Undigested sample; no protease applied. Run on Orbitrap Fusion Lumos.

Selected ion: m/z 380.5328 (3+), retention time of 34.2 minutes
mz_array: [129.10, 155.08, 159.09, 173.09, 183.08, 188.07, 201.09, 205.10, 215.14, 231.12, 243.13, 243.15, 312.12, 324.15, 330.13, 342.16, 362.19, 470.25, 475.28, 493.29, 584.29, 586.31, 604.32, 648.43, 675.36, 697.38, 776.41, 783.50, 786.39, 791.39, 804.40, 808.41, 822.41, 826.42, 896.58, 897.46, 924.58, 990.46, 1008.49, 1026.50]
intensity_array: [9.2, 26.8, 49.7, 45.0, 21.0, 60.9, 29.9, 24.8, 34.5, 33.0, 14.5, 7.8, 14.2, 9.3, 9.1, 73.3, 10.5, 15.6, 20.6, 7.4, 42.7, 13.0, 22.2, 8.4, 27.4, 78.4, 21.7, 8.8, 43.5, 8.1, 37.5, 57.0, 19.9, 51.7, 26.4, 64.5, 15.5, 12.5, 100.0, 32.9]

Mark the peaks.
imm W = 159.09; int. EA-CO = 173.09; int. EA-H2O = 183.08; int. EA = 201.09; y1 = 205.10; a2 = 215.14; b2 = 243.13; int. NK = 243.15; int. EAE-H2O = 312.12; y2-H2O = 324.15; int. EAE = 330.13; y2 = 342.16; y3 = 470.25; int. LNKH = 493.29; y4 = 584.29; y5 = 697.38; y6-H2O = 808.41; y6 = 826.42; y7 = 897.46; y8-H2O = 1008.49; y8 = 1026.50

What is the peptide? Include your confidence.
IEAELNKHW (0.99)